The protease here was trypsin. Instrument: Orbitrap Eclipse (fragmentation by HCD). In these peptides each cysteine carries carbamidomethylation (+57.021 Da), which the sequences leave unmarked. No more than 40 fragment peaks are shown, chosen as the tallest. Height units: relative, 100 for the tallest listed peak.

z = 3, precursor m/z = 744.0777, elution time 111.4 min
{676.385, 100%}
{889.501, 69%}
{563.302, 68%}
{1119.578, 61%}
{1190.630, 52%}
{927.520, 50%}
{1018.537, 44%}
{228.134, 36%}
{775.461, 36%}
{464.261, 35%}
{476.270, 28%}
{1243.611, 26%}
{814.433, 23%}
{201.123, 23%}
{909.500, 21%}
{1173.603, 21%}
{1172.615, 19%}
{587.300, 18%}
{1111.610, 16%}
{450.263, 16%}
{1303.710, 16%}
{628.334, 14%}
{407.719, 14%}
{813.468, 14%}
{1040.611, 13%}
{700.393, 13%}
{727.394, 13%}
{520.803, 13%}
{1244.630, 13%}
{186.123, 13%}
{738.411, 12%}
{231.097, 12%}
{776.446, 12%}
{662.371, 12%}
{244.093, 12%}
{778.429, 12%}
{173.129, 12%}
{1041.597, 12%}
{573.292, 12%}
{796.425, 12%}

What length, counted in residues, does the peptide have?
Number of residues: 20.

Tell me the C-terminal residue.
K, that is, lysine.

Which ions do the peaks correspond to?
y4 476.27, y5 563.30, y6 676.39, y7 775.46, y8 889.50, y9 1018.54, y10 1119.58, y11 1190.63, y12 1303.71, b2 228.13, b6 727.39, b7 814.43, b7 2+ 407.72, b8 927.52, b8 2+ 464.26, b9 1040.61, b9 2+ 520.80, y11-H2O 1172.62, y11-NH3 1173.60, y11-NH3 2+ 587.30, y13-NH3 2+ 700.39, b7-H2O 796.43, b8-H2O 909.50, b12-H2O 2+ 662.37, parent-NH3 3+ 738.41, internal SL-CO 173.13, internal SL 201.12, internal TE 231.10, internal EN 244.09

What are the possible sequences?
{"VQKLEESLLATENVISSLEK": "99%"}

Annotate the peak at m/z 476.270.
The m/z 476.270 peak is y4, meaning the last 4 residues (SLEK), charge 1+.

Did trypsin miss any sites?
Count: 1. Location: after K3.